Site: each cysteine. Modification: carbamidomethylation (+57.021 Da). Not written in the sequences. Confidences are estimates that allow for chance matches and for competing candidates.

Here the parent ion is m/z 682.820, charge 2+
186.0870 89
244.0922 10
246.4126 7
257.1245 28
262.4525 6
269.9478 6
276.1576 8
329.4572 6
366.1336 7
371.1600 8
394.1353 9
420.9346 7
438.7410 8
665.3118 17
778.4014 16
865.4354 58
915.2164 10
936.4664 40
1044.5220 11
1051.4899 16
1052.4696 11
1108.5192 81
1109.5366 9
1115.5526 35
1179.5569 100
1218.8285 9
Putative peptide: GQAGDASLM[Oxidation]ELEK, probability 0.99
PTMs: oxidation on M9
Calculated monoisotopic mass: 1363.6289 Da
Share of listed intensity explained: 83%
Source protein: Disintegrin and metalloproteinase domain-containing protein 22 (ADAM22, Q9P0K1)
Fragment annotation:
186.09: b_2+
244.09: AGD internal
257.12: b_3+
276.16: y_2+
665.31: y_5+
778.40: y_6+
865.44: y_7+
936.47: y_8+
1044.52: y_10-CH4SO+
1051.49: y_9+
1108.52: y_10+
1115.55: y_11-CH4SO+
1179.56: y_11+

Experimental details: Sample species: Homo sapiens. The study characterises the protein content of microvesicles isolated from pooled human cerebrospinal fluid. Microvesicles from two CSF pools were separated by gel electrophoresis, and gel bands were analysed by high-sensitivity LC-MS/MS. Recorded for this sample: material: cerebrospinal fluid microvesicles. The data were collected using HCD fragmentation.